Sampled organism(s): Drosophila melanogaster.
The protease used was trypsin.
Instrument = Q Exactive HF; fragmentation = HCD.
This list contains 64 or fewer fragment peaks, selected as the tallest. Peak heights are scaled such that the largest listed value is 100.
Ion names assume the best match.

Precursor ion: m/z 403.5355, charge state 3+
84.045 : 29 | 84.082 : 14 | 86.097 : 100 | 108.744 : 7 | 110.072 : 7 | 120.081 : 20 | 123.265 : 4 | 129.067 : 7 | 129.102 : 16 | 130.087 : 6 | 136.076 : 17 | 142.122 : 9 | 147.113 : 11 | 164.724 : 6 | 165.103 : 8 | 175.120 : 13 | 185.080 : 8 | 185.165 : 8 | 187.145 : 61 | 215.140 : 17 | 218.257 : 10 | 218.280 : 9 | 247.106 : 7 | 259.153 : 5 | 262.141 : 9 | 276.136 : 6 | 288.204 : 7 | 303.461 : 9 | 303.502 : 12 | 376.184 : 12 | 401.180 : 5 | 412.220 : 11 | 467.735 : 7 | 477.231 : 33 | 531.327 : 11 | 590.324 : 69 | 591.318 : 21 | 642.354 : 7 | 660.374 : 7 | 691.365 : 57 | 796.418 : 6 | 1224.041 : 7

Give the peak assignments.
{"y1 +K": 147.113, "y4 +DRL": 531.327, "y5 +E": 660.374, "y6^2+ +Y": 412.220, "y1-H2O": 129.102, "y1-NH3": 130.087, "y5-H2O": 642.354, "y7-H2O^2+": 467.735, "EDR internal": 401.180, "E-H2O immonium": 84.045, "K-NH3 immonium": 84.082, "L/I immonium": 86.097, "Y immonium": 136.076}

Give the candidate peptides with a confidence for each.
QQEYEDRLK
Confidence in the match: almost certain

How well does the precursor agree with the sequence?
The calculated m/z comes out at 403.5350, for an error of +1.1 ppm.

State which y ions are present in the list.
y1, y4, y5 and y6.

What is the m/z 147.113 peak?
The ion observed at m/z 147.113 is y1. It represents the last residue (K), charge 1+.

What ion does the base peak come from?
m/z 86.097 represents L/I immonium, namely the immonium ion of leucine or isoleucine.